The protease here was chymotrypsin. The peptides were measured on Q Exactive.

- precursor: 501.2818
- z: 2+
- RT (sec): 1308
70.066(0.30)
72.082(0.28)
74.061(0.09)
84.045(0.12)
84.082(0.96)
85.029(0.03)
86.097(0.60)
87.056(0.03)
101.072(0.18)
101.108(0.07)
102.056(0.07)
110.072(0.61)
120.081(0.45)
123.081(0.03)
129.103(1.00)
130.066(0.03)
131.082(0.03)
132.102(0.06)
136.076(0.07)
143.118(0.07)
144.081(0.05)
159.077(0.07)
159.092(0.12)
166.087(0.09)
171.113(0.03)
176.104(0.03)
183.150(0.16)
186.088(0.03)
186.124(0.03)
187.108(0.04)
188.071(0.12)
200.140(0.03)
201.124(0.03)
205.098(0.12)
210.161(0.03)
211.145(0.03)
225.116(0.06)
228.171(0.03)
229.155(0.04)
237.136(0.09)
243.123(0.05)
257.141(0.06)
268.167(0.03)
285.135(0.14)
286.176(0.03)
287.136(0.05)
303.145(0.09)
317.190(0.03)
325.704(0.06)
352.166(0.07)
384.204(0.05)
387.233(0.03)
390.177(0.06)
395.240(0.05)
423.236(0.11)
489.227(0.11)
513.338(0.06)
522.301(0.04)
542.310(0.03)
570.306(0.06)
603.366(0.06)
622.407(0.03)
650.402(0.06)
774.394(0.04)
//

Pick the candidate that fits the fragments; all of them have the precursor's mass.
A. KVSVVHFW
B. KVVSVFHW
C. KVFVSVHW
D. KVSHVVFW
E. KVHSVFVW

A fits best.

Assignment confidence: very strong
Ion assignments: 205.098 = y1, 352.166 = y2, 489.227 = y3, 774.394 = y6, 228.171 = b2, 513.338 = b5, 650.402 = b6, 325.704 = b6 2+, 210.161 = b2-H2O, 211.145 = b2-NH3, 317.190 = b6-NH3 2+, 101.108 = a1, 622.407 = a6, 268.167 = VSV-H2O internal, 286.176 = VSV internal, 384.204 = VHF internal, 423.236 = SVVH internal, 72.082 = immonium V, 84.082 = immonium K-NH3, 110.072 = immonium H, 120.081 = immonium F, 159.092 = immonium W